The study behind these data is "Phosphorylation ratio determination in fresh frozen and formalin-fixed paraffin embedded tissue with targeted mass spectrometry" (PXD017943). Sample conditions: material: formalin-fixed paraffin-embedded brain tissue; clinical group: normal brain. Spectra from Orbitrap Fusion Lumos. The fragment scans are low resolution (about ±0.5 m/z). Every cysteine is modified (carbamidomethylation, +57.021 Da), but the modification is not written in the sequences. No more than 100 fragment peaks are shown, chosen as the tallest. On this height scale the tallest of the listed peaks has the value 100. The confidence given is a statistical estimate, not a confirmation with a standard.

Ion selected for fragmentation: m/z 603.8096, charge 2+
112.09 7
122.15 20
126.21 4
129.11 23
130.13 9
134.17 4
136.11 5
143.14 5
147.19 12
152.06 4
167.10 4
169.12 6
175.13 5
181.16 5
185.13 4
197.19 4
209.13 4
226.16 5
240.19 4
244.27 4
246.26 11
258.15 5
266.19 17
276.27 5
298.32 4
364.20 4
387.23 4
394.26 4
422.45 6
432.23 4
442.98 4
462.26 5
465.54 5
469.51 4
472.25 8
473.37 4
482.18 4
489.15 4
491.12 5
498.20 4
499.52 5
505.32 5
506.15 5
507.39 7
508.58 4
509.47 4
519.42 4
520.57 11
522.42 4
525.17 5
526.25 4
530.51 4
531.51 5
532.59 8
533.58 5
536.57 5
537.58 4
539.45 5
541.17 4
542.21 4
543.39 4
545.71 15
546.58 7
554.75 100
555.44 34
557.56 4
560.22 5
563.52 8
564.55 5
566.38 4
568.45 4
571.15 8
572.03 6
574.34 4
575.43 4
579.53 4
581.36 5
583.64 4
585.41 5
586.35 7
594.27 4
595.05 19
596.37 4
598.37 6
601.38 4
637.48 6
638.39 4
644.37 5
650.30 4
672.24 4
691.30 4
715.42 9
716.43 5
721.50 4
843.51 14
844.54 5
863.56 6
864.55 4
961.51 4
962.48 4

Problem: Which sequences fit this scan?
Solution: S(ph)PVKATAPEVK
Posterior probability: 0.99

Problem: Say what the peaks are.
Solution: 129.11 y1-H2O, 147.19 y1, 167.10 b2-H3PO4, 246.26 y2, 266.19 b3-H3PO4, 364.20 b3, 394.26 b4-H3PO4, 520.57 y10 2+, 543.39 y5, 554.75 precursor-H3PO4 2+, 566.38 b6-H3PO4, 595.05 precursor-H2O 2+, 637.48 b7-H3PO4, 644.37 y6, 715.42 y7, 716.43 y7 isotope, 843.51 y8, 844.54 y8 isotope, 863.56 b9-H3PO4, 864.55 b9-H3PO4 isotope, 961.51 b9, 962.48 b10-H3PO4